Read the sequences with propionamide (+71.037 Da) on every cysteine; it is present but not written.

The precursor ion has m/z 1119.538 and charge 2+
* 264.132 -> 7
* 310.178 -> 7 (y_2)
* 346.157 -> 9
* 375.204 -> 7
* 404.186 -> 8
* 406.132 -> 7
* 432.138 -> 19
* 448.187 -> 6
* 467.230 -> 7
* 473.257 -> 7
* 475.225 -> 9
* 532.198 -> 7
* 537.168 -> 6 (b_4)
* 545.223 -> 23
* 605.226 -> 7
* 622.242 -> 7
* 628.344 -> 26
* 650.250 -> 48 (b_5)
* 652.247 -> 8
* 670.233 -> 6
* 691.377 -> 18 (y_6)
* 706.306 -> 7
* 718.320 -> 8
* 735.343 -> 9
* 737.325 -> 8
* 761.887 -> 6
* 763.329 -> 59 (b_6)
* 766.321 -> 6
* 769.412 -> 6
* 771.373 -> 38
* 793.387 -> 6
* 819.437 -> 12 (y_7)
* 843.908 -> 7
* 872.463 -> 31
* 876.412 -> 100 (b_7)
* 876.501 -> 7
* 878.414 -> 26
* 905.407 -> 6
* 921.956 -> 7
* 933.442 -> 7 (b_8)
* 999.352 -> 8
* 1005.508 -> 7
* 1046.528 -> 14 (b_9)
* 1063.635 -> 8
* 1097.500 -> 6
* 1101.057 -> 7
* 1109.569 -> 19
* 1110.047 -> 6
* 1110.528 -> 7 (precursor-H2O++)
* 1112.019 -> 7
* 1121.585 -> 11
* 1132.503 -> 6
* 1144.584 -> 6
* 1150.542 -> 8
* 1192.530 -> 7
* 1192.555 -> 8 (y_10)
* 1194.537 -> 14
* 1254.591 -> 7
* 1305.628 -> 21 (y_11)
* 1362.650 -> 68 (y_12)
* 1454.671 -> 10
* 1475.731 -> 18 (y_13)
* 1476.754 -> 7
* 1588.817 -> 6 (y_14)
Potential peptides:
- GCCMILIGIDEEQGPQVYK (confidence 99%)
PTMs: only the fixed ones | Calculated mass: 2237.0530 Da | Matched intensity: 45% | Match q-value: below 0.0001 | Taxon: Homo sapiens | Cleavage: one end was not made by the enzyme | Residues the ladder does not order: G1-M4, D10-E12, G14-V17, Y18-K19

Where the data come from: The biological material was derived from Homo sapiens. The sample: material: cerebral cortex; clinical group: chronic traumatic encephalopathy; extract: sarkosyl-insoluble fraction. Digestion of the proteins employed trypsin. Note that the instrument was timsTOF Pro.